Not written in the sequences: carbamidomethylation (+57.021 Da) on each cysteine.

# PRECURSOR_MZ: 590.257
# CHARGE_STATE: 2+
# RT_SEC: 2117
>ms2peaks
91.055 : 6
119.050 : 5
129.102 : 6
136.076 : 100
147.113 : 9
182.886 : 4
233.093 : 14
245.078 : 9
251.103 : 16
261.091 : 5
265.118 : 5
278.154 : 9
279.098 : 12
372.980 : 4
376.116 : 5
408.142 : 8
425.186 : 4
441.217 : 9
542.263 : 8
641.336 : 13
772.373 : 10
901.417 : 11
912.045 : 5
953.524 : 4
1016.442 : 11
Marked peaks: 147.11 y1; 278.15 y2; 441.22 y3; 542.26 y4; 641.34 y5; 772.37 y6; 901.42 y7; 1016.44 y8; 279.10 b2; 408.14 b3; 129.10 y1-H2O; 251.10 a2; 245.08 internal DE; 261.09 internal EM; 265.12 internal TY; 376.12 internal DEM; 136.08 Imm-Y
Interpretation: YDEMVTYMK (confidence 99%)
PTMs: none
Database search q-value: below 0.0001
Protein match: 14-3-3 domain-containing protein (FUG_LOCUS257635, A0A4E9ECY4)
Residues: 39-47
Taxon: Gibberella zeae
Neutral mass: 1178.499 Da

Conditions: The sample under study is from Fusarium graminearum. Sample details: extract: stress granule-enriched fraction. The proteins underwent trypsin digestion. Instrument of acquisition: Q Exactive.